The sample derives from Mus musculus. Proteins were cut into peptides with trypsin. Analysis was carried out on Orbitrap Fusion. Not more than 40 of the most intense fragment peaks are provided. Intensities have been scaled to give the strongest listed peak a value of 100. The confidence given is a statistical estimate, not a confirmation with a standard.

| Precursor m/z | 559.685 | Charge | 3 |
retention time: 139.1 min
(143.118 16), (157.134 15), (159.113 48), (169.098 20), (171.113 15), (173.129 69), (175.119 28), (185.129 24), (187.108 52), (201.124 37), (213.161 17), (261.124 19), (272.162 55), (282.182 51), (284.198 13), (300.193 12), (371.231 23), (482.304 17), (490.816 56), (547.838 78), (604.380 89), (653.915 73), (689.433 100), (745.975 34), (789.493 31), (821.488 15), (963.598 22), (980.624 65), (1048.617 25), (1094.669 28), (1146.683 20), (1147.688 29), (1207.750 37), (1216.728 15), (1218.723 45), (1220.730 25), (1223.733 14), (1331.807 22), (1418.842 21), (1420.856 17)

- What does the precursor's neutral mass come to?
  It is 1676.033 Da, since (m/z − 1.00728) × 3 gives that value.

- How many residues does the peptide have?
  The peptide has 12 residues.

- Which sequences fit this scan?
  VSLAVLNPYIK[TMTpro]R
Conf.: very strong, 99%

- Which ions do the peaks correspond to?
  int(AV-CO) = 143.118 | int(LA-CO) = 157.134 | a2 = 159.113 | b2-H2O = 169.098 | int(AV) = 171.113 | int(SL-CO) = 173.129 | y1 = 175.119 | int(LA) = 185.129 | b2 = 187.108 | int(SL) = 201.124 | int(VL) = 213.161 | int(PY) = 261.124 | int(SLA) = 272.162 | b3-H2O = 282.182 | int(LAV) = 284.198 | b3 = 300.193 | b4 = 371.231 | y5-NH3^2 = 482.304 | y5^2 = 490.816 | y6^2 = 547.838 | y7^2 = 604.380 | y8^2 = 653.915 | y9^2 = 689.433 | y10^2 = 745.975 | y11^2 = 789.493 | y5-NH3 = 963.598 | y5 = 980.624 | y6 = 1094.669 | y7 = 1207.750

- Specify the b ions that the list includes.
  b2, b3 and b4.